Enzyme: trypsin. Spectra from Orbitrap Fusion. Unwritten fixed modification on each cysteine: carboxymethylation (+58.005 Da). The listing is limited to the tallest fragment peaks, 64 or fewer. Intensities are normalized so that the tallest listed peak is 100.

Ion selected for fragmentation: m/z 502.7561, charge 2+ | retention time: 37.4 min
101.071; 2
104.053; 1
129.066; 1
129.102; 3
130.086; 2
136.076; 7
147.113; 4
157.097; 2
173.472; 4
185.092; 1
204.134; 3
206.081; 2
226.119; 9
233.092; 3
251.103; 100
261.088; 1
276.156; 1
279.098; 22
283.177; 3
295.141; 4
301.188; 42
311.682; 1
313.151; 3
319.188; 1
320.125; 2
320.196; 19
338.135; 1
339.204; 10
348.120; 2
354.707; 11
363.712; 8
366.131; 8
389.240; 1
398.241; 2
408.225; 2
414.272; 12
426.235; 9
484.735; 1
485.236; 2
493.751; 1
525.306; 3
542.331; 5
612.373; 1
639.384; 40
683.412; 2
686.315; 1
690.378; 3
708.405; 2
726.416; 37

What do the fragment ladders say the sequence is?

Given a precursor m/z of 502.7561 and a charge of 2+, the neutral mass equals 1003.498 Da.

y fragments, read from the C-terminus, starting with one water and one proton (19.018):
y1 147.113: +128.095 = K
y2 204.134: +57.021 = G
y3 301.188: +97.054 = P
y4 414.272: +113.084 = L/I
y5 542.331: +128.059 = Q
y6 639.384: +97.053 = P
y7 726.416: +87.032 = S
MH+ exceeds the last y ion by 278.09, corresponding to perhaps D + Y, or F + M, or M + M(+15.99) (order unknown)

b ions read from the N-terminal end; the starting point is a proton (1.007):
b2 279.098: +278.091 = perhaps D + Y, or F + M, or M + M(+15.99) (order unknown)
b3 366.131: +87.033 = S

Putting the steps together: [gap 278.091]SPQLPGK. This is not a full sequence. Each L may be isoleucine.

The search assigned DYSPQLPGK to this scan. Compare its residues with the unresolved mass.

Gap 278.091 -> DY (278.090)
The whole peptide comes to 1003.497 Da, against 1003.498 measured.

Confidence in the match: firm, 99%
Explained peaks:
101.071  Imm-Q
129.102  y1-H2O
130.086  y1-NH3
136.076  Imm-Y
147.113  y1
157.097  int SP-CO
185.092  int SP
204.134  y2
226.119  int PQ
251.103  a2
261.088  b2-H2O
279.098  b2
283.177  y3-H2O
295.141  int SPQ-H2O
301.188  y3
311.682  y6-NH3²⁺
313.151  int SPQ
320.196  y6²⁺
338.135  a3
339.204  int PQL
348.120  b3-H2O
354.707  y7-H2O²⁺
363.712  y7²⁺
366.131  b3
414.272  y4
426.235  int SPQL
493.751  parent-H2O²⁺
525.306  y5-NH3
542.331  y5
639.384  y6
686.315  b6-H2O
708.405  y7-H2O
726.416  y7